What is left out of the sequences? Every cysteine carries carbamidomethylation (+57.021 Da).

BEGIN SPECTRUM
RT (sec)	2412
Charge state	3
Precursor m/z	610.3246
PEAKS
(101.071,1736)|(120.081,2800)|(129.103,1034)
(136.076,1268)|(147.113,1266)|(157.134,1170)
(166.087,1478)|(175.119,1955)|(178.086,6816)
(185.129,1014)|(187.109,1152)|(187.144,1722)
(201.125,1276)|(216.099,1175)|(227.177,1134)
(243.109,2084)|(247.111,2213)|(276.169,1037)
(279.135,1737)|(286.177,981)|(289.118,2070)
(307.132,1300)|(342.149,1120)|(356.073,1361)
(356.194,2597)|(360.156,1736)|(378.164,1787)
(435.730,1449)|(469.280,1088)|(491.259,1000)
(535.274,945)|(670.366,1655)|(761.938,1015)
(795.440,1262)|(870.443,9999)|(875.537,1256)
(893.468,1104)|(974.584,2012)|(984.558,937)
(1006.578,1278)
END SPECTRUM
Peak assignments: 175.12 (y1); 870.44 (y8); 435.73 (y8++); 761.94 (y14++); 307.13 (b2); 378.16 (b3); 491.26 (b4); 289.12 (b2-H2O); 360.16 (b3-H2O); 178.09 (a1); 279.14 (a2); 157.13 (AI-CO internal); 185.13 (AI internal); 201.13 (SI internal); 227.18 (IL internal); 243.11 (NQ internal); 286.18 (TAI internal); 356.19 (LNQ internal); 469.28 (ILNQ internal); 101.07 (immonium Q); 136.08 (immonium Y)
Candidate peptides:
* (+42.01)-YTAILNQIPSHSSSIR, 90%
Chemical formula: C80H129N23O26
Error: +2.2 ppm
Matched intensity: 63%
Cleavages seen: 5 of 15
Protein match: Collagen alpha-1(XIV) chain (COL14A1, Q05707)
Species: Homo sapiens
Observed mass: 1827.952 Da
Order taken from the database: Y1-T2, L5-I8, P9-I15

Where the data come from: Source organism: Homo sapiens. The digesting enzyme was trypsin. The spectra were recorded with HCD fragmentation.